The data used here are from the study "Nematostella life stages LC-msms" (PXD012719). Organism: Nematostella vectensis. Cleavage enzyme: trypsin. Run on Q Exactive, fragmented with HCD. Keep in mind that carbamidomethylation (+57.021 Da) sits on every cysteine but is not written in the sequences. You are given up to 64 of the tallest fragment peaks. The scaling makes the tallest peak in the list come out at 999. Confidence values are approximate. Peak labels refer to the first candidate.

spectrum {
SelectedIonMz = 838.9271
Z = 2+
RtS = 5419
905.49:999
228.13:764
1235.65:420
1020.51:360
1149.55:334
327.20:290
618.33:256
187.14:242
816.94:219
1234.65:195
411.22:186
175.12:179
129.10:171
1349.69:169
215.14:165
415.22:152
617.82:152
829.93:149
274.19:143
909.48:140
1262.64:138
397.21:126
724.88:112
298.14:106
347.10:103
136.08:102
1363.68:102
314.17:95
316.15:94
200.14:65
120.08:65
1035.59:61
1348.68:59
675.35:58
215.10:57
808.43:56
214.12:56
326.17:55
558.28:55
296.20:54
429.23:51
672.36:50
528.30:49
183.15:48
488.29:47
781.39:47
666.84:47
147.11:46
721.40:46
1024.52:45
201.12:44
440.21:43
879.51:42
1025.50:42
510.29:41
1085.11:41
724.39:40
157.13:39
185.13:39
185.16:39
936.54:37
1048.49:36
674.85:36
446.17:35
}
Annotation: 175.12 [y1 +R], 721.40 [y6], 808.43 [y7 +S], 905.49 [y8 +P], 1020.51 [y9 +D], 1149.55 [y10 +E], 1262.64 [y11 +L], 1363.68 [y12 +T], 215.10 [b2 +VD], 314.17 [b3 +V], 415.22 [b4 +T], 528.30 [b5 +L], 397.21 [b4-H2O], 510.29 [b5-H2O], 829.93 [precursor-H2O^2+], 298.14 [int. DVT-H2O], 316.15 [int. DVT], 327.20 [int. NVI], 429.23 [int. DVTL], 136.08 [imm. Y]
Suggested sequence: VDVTLEDPSGNVIYR
Estimated confidence: very strong
Formula: C73H117N19O26 | Monoisotopic mass: 1675.8417 Da | Matched intensity: 42% | Protein: GOLD domain-containing protein (NEMVEDRAFT_v1g158355, A7RGJ6) | Protein's organism: Nematostella vectensis | Residues whose order the peaks leave open: V1-D2, G10-Y14